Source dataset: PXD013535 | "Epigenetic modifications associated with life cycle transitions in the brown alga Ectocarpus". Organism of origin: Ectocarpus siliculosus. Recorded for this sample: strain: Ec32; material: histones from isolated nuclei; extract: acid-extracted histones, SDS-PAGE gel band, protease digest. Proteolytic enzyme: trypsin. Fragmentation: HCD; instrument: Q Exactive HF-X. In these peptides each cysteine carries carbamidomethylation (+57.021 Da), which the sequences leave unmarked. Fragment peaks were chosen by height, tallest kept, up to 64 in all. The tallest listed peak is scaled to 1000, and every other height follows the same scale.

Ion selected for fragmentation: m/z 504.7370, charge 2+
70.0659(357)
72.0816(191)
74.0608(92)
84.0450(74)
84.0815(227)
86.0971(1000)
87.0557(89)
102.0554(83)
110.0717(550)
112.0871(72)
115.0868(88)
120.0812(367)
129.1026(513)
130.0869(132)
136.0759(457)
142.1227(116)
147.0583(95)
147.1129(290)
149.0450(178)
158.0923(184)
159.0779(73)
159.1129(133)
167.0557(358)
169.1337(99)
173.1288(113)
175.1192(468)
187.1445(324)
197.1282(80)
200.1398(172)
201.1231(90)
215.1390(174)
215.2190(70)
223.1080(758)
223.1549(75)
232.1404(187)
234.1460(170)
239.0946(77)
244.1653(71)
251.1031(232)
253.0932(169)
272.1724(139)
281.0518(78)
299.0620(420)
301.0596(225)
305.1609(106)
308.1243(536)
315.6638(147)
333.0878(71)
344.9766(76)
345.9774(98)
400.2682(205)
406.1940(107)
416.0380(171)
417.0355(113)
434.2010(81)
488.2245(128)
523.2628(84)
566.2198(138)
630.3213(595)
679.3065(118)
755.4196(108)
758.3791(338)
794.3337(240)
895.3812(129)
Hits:
1) LTDLCGDSK: firm
Mods: only the fixed ones; Monoisotopic mass: 1007.4594 Da; Error: +0.1 ppm; Share of listed intensity explained: 28%; Bond coverage: 7 of 8; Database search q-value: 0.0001; Protein: Uncharacterized protein (Esi_0174_0005, D8LGL1); Position in protein: 531-539; Protein's organism: Ectocarpus siliculosus; Precursor neutral mass: 1007.459 Da; Residues whose order the peaks leave open: G6-D7
Ions assigned: immonium T (74.0608) | immonium K-NH3 (84.0815) | immonium L/I (86.0971) | y1-H2O (129.1026) | y1-NH3 (130.0869) | y1 (147.1129) | a2 (187.1445) | b2-H2O (197.1282) | b2 (215.1390) | y2 (234.1460) | CGD internal (333.0878) | y4 (406.1940) | y5 (566.2198) | y6 (679.3065) | y7 (794.3337) | y8 (895.3812)